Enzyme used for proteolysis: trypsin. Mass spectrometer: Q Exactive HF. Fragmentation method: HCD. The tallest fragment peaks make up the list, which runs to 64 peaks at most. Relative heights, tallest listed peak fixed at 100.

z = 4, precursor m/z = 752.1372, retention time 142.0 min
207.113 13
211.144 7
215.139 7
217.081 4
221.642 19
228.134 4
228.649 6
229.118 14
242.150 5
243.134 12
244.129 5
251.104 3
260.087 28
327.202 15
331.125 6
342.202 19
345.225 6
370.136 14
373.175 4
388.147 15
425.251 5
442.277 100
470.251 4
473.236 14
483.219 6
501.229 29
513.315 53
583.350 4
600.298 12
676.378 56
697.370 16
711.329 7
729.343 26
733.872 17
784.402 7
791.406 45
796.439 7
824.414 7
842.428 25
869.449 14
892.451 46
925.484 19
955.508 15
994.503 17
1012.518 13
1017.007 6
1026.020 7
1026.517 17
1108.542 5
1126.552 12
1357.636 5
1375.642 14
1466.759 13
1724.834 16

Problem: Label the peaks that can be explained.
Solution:
y3 345.23
y4 442.28
y4++ 221.64
y5 513.32
y6 676.38
y7 791.41
y8 892.45
y10 1126.55
y15 1724.83
y18++ 1026.02
b3 260.09
b4 331.13
b5 388.15
b6 501.23
b7 600.30
b8 729.34
b9 842.43
b10 955.51
y4-NH3 425.25
y10-H2O 1108.54
y18-H2O++ 1017.01
b5-H2O 370.14
b6-H2O 483.22
b8-H2O 711.33
b9-H2O 824.41
a6 473.24
internal-IP 211.14
internal-EL-CO 215.14
internal-ES 217.08
internal-VE 229.12
internal-AGI 242.15
internal-EL 243.13
internal-PTK 327.20
internal-IVE 342.20
internal-PTKPLC(cam) 697.37

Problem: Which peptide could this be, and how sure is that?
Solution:
  SGDAGIVELIPTKPLC(cam)VESFTDYAPLGR, 0.99

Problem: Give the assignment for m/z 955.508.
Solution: m/z 955.508 represents b10, namely the first 10 residues (SGDAGIVELI), charge 1+.